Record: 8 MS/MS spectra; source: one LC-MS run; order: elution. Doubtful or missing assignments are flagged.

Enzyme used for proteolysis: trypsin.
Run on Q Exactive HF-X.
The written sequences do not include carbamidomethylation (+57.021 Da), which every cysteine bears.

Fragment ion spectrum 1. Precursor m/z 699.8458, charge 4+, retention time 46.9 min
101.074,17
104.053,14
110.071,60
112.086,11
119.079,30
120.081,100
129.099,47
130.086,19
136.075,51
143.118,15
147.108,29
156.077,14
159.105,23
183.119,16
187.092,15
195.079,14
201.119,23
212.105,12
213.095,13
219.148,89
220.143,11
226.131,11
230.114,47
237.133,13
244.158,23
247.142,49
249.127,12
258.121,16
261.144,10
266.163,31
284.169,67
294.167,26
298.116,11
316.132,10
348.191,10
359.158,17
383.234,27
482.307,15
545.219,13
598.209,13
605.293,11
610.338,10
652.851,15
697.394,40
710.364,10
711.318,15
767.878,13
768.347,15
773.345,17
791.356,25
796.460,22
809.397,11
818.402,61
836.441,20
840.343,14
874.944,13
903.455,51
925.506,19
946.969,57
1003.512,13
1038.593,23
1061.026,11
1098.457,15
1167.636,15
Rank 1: VFTQEADLSGITDDHELEVSQVVHK (99%)
Elemental formula: C121H190N32O44
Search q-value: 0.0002
Ions assigned:
101.074,17 unknown
104.053,14 unknown
110.071,60 imm(H)
112.086,11 unknown
119.079,30 unknown
120.081,100 imm(F)
129.099,47 unknown
130.086,19 y1-NH3
136.075,51 unknown
143.118,15 unknown
147.108,29 unknown
156.077,14 unknown
159.105,23 unknown
183.119,16 unknown
187.092,15 unknown
195.079,14 unknown
201.119,23 unknown
212.105,12 internal-TQ-H2O
213.095,13 unknown
219.148,89 a2
220.143,11 unknown
226.131,11 unknown
230.114,47 internal-TQ
237.133,13 internal-VH
244.158,23 unknown
247.142,49 b2
249.127,12 unknown
258.121,16 unknown
261.144,10 unknown
266.163,31 y7^3+
284.169,67 y2
294.167,26 unknown
298.116,11 unknown
316.132,10 unknown
348.191,10 b3
359.158,17 internal-TQE
383.234,27 unknown
482.307,15 y4
545.219,13 unknown
598.209,13 unknown
605.293,11 b5
610.338,10 unknown
652.851,15 y11^2+
697.394,40 y6
710.364,10 y12^2+
711.318,15 unknown
767.878,13 y13^2+
768.347,15 unknown
773.345,17 b7-H2O
791.356,25 b7
796.460,22 y7
809.397,11 y14-H2O^2+
818.402,61 y14^2+
836.441,20 unknown
840.343,14 unknown
874.944,13 y15^2+
903.455,51 y16^2+
925.506,19 y8
946.969,57 y17^2+
1003.512,13 y18^2+
1038.593,23 y9
1061.026,11 y19^2+
1098.457,15 unknown
1167.636,15 y10

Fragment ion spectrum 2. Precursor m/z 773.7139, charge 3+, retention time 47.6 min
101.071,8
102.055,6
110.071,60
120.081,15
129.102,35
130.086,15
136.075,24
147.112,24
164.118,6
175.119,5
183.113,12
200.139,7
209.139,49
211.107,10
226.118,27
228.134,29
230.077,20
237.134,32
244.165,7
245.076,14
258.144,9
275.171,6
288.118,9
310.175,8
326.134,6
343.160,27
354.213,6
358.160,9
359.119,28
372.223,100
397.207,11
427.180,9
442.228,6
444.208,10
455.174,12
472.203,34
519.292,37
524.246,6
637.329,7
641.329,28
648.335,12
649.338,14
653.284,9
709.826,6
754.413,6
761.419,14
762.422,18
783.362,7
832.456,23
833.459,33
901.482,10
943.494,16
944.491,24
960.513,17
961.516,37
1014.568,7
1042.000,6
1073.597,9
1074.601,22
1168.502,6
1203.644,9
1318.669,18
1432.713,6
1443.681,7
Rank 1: HVSEAICNEQHLFLPFSYK (99%)
Elemental formula: C106H155N27O30S
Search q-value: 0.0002
Ions assigned:
101.071,8 imm(Q)
102.055,6 imm(E)
110.071,60 imm(H)
120.081,15 imm(F)
129.102,35 y1-H2O
130.086,15 y1-NH3
136.075,24 imm(Y)
147.112,24 y1
164.118,6 unknown
175.119,5 unknown
183.113,12 unknown
200.139,7 unknown
209.139,49 a2
211.107,10 unknown
226.118,27 unknown
228.134,29 unknown
230.077,20 unknown
237.134,32 b2
244.165,7 unknown
245.076,14 unknown
258.144,9 unknown
275.171,6 unknown
288.118,9 internal-SEA
310.175,8 y2
326.134,6 unknown
343.160,27 unknown
354.213,6 unknown
358.160,9 unknown
359.119,28 unknown
372.223,100 unknown
397.207,11 y3
427.180,9 unknown
442.228,6 unknown
444.208,10 unknown
455.174,12 unknown
472.203,34 unknown
519.292,37 unknown
524.246,6 b5
637.329,7 b6
641.329,28 y5
648.335,12 unknown
649.338,14 unknown
653.284,9 b11^2+
709.826,6 b12^2+
754.413,6 y6
761.419,14 unknown
762.422,18 unknown
783.362,7 b13^2+
832.456,23 unknown
833.459,33 unknown
901.482,10 y7
943.494,16 unknown
944.491,24 unknown
960.513,17 unknown
961.516,37 unknown
1014.568,7 y8
1042.000,6 y17^2+
1073.597,9 unknown
1074.601,22 unknown
1168.502,6 b10
1203.644,9 unknown
1318.669,18 unknown
1432.713,6 unknown
1443.681,7 unknown
Likely co-fragmented peptide: INDEIQALEFPQK (2+), giving b2 (228.134), y2 (275.171), b3 (343.160), y3 (372.223), b4 (472.203), y4 (519.292), y5 (648.335), y6 (761.419), y7 (832.456), y8 (960.513), y9 (1073.597)

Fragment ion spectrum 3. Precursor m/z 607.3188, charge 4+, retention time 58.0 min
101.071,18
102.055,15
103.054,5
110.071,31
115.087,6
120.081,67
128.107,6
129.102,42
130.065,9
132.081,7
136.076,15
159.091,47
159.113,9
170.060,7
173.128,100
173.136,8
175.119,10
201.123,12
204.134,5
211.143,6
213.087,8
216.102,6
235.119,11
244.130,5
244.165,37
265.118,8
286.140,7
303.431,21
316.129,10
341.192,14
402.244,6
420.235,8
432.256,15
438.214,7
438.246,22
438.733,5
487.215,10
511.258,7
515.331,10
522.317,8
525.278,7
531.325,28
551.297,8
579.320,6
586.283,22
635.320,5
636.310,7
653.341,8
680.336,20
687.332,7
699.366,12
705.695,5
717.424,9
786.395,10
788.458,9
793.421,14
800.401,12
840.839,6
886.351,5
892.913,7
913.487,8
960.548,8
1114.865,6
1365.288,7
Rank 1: HQATLELTESGVEATAASVVSVAR (90%)
Elemental formula: C102H172N30O38
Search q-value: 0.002
Ions assigned:
101.071,18 imm(Q)
102.055,15 imm(E)
103.054,5 unknown
110.071,31 imm(H)
115.087,6 unknown
120.081,67 unknown
128.107,6 unknown
129.102,42 unknown
130.065,9 unknown
132.081,7 unknown
136.076,15 unknown
159.091,47 unknown
159.113,9 unknown
170.060,7 unknown
173.128,100 unknown
173.136,8 unknown
175.119,10 y1
201.123,12 unknown
204.134,5 unknown
211.143,6 unknown
213.087,8 unknown
216.102,6 unknown
235.119,11 unknown
244.130,5 unknown
244.165,37 unknown
265.118,8 unknown
286.140,7 unknown
303.431,21 unknown
316.129,10 unknown
341.192,14 unknown
402.244,6 unknown
420.235,8 unknown
432.256,15 y4
438.214,7 b4
438.246,22 unknown
438.733,5 b8-H2O^2+
487.215,10 unknown
511.258,7 unknown
515.331,10 unknown
522.317,8 unknown
525.278,7 unknown
531.325,28 y5
551.297,8 b5
579.320,6 unknown
586.283,22 unknown
635.320,5 unknown
636.310,7 unknown
653.341,8 unknown
680.336,20 b6
687.332,7 unknown
699.366,12 unknown
705.695,5 unknown
717.424,9 y7
786.395,10 unknown
788.458,9 y8
793.421,14 b7
800.401,12 unknown
840.839,6 unknown
886.351,5 unknown
892.913,7 unknown
913.487,8 unknown
960.548,8 y10
1114.865,6 unknown
1365.288,7 unknown

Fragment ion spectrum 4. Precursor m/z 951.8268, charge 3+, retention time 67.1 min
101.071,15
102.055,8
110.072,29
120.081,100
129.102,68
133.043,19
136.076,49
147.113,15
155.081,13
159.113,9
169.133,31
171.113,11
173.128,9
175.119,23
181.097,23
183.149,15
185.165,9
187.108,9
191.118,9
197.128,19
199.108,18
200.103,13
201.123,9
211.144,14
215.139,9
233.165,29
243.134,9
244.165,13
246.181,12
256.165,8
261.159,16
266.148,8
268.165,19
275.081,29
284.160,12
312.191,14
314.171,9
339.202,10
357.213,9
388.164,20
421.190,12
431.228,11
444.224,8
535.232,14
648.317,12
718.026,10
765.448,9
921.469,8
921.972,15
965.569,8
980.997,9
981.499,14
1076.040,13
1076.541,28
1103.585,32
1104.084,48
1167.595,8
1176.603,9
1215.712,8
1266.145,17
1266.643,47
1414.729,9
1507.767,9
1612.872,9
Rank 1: FLCNIPGLYYFSYHITVYLKDVK (90%)
Elemental formula: C139H201N29O34S
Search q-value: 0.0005
Ions assigned:
101.071,15 unknown
102.055,8 unknown
110.072,29 imm(H)
120.081,100 imm(F)
129.102,68 y1-H2O
133.043,19 imm(C(cam))
136.076,49 imm(Y)
147.113,15 y1
155.081,13 unknown
159.113,9 unknown
169.133,31 unknown
171.113,11 unknown
173.128,9 unknown
175.119,23 unknown
181.097,23 unknown
183.149,15 unknown
185.165,9 unknown
187.108,9 unknown
191.118,9 unknown
197.128,19 unknown
199.108,18 unknown
200.103,13 unknown
201.123,9 unknown
211.144,14 unknown
215.139,9 unknown
233.165,29 a2
243.134,9 unknown
244.165,13 unknown
246.181,12 y2
256.165,8 unknown
261.159,16 b2
266.148,8 unknown
268.165,19 internal-IPG
275.081,29 unknown
284.160,12 unknown
312.191,14 unknown
314.171,9 unknown
339.202,10 unknown
357.213,9 internal-LKD
388.164,20 internal-LCN
421.190,12 b3
431.228,11 internal-PGLY
444.224,8 unknown
535.232,14 b4
648.317,12 b5
718.026,10 unknown
765.448,9 y6
921.469,8 unknown
921.972,15 unknown
965.569,8 y8
980.997,9 unknown
981.499,14 unknown
1076.040,13 unknown
1076.541,28 unknown
1103.585,32 y18^2+
1104.084,48 y18^2+ isotope
1167.595,8 unknown
1176.603,9 unknown
1215.712,8 y10
1266.145,17 unknown
1266.643,47 unknown
1414.729,9 unknown
1507.767,9 unknown
1612.872,9 y13

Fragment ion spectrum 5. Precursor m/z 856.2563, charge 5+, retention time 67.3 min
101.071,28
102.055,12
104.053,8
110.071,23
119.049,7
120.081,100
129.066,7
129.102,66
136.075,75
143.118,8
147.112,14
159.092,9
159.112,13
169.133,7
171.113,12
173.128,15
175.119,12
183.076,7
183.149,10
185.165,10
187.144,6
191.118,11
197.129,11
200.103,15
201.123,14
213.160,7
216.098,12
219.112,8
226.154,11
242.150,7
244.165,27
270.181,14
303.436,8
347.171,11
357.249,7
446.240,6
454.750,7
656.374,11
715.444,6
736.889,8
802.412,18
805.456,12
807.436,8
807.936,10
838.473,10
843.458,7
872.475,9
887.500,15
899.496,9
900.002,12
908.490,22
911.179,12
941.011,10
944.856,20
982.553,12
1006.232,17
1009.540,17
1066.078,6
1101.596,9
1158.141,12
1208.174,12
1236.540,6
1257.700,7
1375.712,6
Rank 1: SMQGGLVGSDETVALTAFVVIALHHGLAVFPEKNSEQLRR (90%)
Elemental formula: C189H306N54O57S
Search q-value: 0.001
Ions assigned:
101.071,28 imm(Q)
102.055,12 imm(E)
104.053,8 imm(M)
110.071,23 imm(H)
119.049,7 unknown
120.081,100 imm(F)
129.066,7 unknown
129.102,66 unknown
136.075,75 unknown
143.118,8 unknown
147.112,14 unknown
159.092,9 unknown
159.112,13 unknown
169.133,7 unknown
171.113,12 unknown
173.128,15 unknown
175.119,12 y1
183.076,7 unknown
183.149,10 unknown
185.165,10 unknown
187.144,6 unknown
191.118,11 unknown
197.129,11 unknown
200.103,15 unknown
201.123,14 unknown
213.160,7 unknown
216.098,12 unknown
219.112,8 unknown
226.154,11 unknown
242.150,7 internal-GLA
244.165,27 unknown
270.181,14 internal-GLV
303.436,8 unknown
347.171,11 unknown
357.249,7 unknown
446.240,6 unknown
454.750,7 unknown
656.374,11 unknown
715.444,6 unknown
736.889,8 unknown
802.412,18 unknown
805.456,12 y21^3+
807.436,8 unknown
807.936,10 unknown
838.473,10 y22^3+
843.458,7 unknown
872.475,9 y15^2+
887.500,15 y23^3+
899.496,9 unknown
900.002,12 unknown
908.490,22 unknown
911.179,12 y24^3+
941.011,10 y16^2+
944.856,20 y25^3+
982.553,12 y26^3+
1006.232,17 y27^3+
1009.540,17 y17^2+
1066.078,6 y18^2+
1101.596,9 y19^2+
1158.141,12 y20^2+
1208.174,12 unknown
1236.540,6 unknown
1257.700,7 unknown
1375.712,6 unknown

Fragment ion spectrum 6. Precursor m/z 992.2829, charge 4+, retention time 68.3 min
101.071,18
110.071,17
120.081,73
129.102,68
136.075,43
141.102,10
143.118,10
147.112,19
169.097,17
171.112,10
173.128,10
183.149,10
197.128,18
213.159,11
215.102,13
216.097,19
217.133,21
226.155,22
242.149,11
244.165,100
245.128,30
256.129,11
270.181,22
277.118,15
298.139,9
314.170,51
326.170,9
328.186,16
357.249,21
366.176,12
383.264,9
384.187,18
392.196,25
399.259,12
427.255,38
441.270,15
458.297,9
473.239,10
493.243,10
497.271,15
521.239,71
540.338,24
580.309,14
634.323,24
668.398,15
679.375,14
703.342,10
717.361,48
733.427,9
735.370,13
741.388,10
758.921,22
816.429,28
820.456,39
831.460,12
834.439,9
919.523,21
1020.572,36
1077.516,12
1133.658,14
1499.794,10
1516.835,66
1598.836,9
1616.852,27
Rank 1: VDVLIQYSKPEASSVPFFEITVPASQLTVSQFTLPK (90%)
Elemental formula: C185H289N41O55
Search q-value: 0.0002
Ions assigned:
101.071,18 imm(Q)
110.071,17 unknown
120.081,73 imm(F)
129.102,68 y1-H2O
136.075,43 imm(Y)
141.102,10 internal-PA-CO
143.118,10 unknown
147.112,19 y1
169.097,17 internal-PA
171.112,10 unknown
173.128,10 unknown
183.149,10 unknown
197.128,18 internal-VP
213.159,11 internal-VL
215.102,13 b2
216.097,19 internal-SQ
217.133,21 internal-PF-CO
226.155,22 y2-H2O
242.149,11 internal-IQ
244.165,100 y2
245.128,30 internal-PF
256.129,11 internal-PAS
270.181,22 unknown
277.118,15 internal-FE
298.139,9 internal-PEA
314.170,51 b3
326.170,9 unknown
328.186,16 internal-DVL
357.249,21 y3
366.176,12 unknown
383.264,9 unknown
384.187,18 internal-PASQ
392.196,25 internal-PFF
399.259,12 a4
427.255,38 b4
441.270,15 y4-NH3
458.297,9 y4
473.239,10 unknown
493.243,10 unknown
497.271,15 internal-PASQL
521.239,71 internal-PFFE
540.338,24 b5
580.309,14 unknown
634.323,24 internal-PFFEI
668.398,15 b6
679.375,14 unknown
703.342,10 unknown
717.361,48 unknown
733.427,9 y6
735.370,13 internal-PFFEIT
741.388,10 unknown
758.921,22 y14^2+
816.429,28 unknown
820.456,39 y7
831.460,12 b7
834.439,9 unknown
919.523,21 y8
1020.572,36 y9
1077.516,12 unknown
1133.658,14 y10
1499.794,10 unknown
1516.835,66 y14
1598.836,9 b15-H2O
1616.852,27 b15

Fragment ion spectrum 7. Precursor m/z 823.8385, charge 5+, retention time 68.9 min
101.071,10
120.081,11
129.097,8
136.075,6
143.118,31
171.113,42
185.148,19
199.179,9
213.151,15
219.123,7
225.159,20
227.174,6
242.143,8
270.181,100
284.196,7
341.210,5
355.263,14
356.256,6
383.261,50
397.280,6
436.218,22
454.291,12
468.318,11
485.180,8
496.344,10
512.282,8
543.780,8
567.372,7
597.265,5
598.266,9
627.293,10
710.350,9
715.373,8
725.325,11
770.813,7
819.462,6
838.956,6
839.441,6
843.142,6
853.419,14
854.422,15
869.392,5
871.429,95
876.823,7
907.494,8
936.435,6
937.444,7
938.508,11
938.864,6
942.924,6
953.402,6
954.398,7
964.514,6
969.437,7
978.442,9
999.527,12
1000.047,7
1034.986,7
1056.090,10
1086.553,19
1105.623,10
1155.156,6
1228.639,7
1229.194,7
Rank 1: EMQGGLVGSDETVALTAFVVIALHHGLAVLPDKNSEQLR (60%)
Ions assigned:
101.071,10 imm(Q)
120.081,11 imm(F)
129.097,8 unknown
136.075,6 unknown
143.118,31 unknown
171.113,42 unknown
185.148,19 unknown
199.179,9 unknown
213.151,15 unknown
219.123,7 unknown
225.159,20 unknown
227.174,6 unknown
242.143,8 unknown
270.181,100 unknown
284.196,7 unknown
341.210,5 unknown
355.263,14 unknown
356.256,6 unknown
383.261,50 unknown
397.280,6 unknown
436.218,22 unknown
454.291,12 unknown
468.318,11 unknown
485.180,8 b5-H2O
496.344,10 unknown
512.282,8 unknown
543.780,8 y9^2+
567.372,7 unknown
597.265,5 unknown
598.266,9 b6-H2O
627.293,10 unknown
710.350,9 unknown
715.373,8 unknown
725.325,11 unknown
770.813,7 unknown
819.462,6 y22^3+
838.956,6 y15^2+
839.441,6 unknown
843.142,6 y23^3+
853.419,14 unknown
854.422,15 unknown
869.392,5 unknown
871.429,95 unknown
876.823,7 y24^3+
907.494,8 y16^2+
936.435,6 unknown
937.444,7 unknown
938.508,11 unknown
938.864,6 unknown
942.924,6 unknown
953.402,6 unknown
954.398,7 unknown
964.514,6 unknown
969.437,7 unknown
978.442,9 unknown
999.527,12 unknown
1000.047,7 unknown
1034.986,7 unknown
1056.090,10 y19^2+
1086.553,19 y9
1105.623,10 y20^2+
1155.156,6 y21^2+
1228.639,7 unknown
1229.194,7 unknown

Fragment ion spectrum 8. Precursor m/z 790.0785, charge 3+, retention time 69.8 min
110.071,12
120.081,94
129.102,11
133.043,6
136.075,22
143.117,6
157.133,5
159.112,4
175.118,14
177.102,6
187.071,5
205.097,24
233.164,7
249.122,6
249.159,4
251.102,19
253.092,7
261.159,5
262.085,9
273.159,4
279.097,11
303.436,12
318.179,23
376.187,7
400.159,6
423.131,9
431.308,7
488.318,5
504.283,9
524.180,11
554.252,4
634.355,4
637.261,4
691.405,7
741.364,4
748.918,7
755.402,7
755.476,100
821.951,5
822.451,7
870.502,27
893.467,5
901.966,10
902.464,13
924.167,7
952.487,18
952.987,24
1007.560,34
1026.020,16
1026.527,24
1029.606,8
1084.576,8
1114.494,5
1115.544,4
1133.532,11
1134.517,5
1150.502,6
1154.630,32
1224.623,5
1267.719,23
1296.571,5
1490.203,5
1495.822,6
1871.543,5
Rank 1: FGIFTCFDILFHDPAVTLVR (99%)
Elemental formula: C113H166N26O28S
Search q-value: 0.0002
Ions assigned:
110.071,12 imm(H)
120.081,94 imm(F)
129.102,11 unknown
133.043,6 imm(C(cam))
136.075,22 unknown
143.117,6 unknown
157.133,5 unknown
159.112,4 unknown
175.118,14 y1
177.102,6 a2
187.071,5 unknown
205.097,24 b2
233.164,7 internal-IF-CO
249.122,6 internal-FT
249.159,4 unknown
251.102,19 unknown
253.092,7 internal-HD
261.159,5 internal-IF
262.085,9 internal-TC
273.159,4 unknown
279.097,11 unknown
303.436,12 unknown
318.179,23 b3
376.187,7 internal-FDI
400.159,6 internal-FHD
423.131,9 internal-CFD
431.308,7 unknown
488.318,5 y4
504.283,9 y9^2+
524.180,11 internal-TCFD
554.252,4 unknown
634.355,4 y11^2+
637.261,4 unknown
691.405,7 unknown
741.364,4 unknown
748.918,7 unknown
755.402,7 unknown
755.476,100 y7
821.951,5 y14^2+
822.451,7 y14^2+ isotope
870.502,27 y8
893.467,5 unknown
901.966,10 y15^2+
902.464,13 y15^2+ isotope
924.167,7 unknown
952.487,18 y16^2+
952.987,24 y16^2+ isotope
1007.560,34 y9
1026.020,16 y17^2+
1026.527,24 y17^2+ isotope
1029.606,8 unknown
1084.576,8 unknown
1114.494,5 unknown
1115.544,4 unknown
1133.532,11 unknown
1134.517,5 unknown
1150.502,6 unknown
1154.630,32 y10
1224.623,5 unknown
1267.719,23 y11
1296.571,5 unknown
1490.203,5 unknown
1495.822,6 y13
1871.543,5 unknown